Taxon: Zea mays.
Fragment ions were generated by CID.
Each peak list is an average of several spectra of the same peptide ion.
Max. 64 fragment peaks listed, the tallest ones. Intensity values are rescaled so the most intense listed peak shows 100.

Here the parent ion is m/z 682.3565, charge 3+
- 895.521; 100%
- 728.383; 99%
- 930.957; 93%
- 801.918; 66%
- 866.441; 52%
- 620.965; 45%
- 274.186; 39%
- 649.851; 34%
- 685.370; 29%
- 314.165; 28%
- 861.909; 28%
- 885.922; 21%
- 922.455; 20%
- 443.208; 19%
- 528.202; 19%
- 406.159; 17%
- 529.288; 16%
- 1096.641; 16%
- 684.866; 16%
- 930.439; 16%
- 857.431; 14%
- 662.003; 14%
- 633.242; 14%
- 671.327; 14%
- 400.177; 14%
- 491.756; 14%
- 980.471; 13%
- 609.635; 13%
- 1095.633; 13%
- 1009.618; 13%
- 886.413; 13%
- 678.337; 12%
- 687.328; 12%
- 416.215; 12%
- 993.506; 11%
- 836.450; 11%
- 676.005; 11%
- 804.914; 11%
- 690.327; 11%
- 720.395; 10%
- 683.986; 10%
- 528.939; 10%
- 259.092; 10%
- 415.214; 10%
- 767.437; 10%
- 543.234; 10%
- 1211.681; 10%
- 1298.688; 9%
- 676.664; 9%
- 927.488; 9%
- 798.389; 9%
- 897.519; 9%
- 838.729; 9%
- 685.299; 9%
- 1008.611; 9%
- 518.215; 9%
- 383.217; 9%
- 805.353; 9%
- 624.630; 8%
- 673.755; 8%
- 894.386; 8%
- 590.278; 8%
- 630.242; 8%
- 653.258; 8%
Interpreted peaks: 259.092 (int EE), 314.165 (b3), 406.159 (int EEF), 415.214 (y4-NH3), 443.208 (b4), 529.288 (y5), 590.278 (b5), 620.965 (y17+++), 676.664 (precursor-NH3+++), 684.866 (y13++), 728.383 (y14++), 798.389 (b15-H2O++), 801.918 (y15++), 857.431 (y16-H2O++), 866.441 (y16++), 895.521 (y8), 922.455 (y17-NH3++), 930.957 (y17++), 1008.611 (y9), 1095.633 (y10), 1096.641 (y10 M+1)
Likeliest peptide: ALEEFSASDSLPLRPGVEK - 0.99
Mods: none | Elemental formula: C90H145N23O31 | Calculated monoisotopic mass: 2044.0477 Da | Cleavages seen: 9 of 18 | Residues whose order the peaks leave open: A1-L2, A7-D9, P12-R14, P15-K19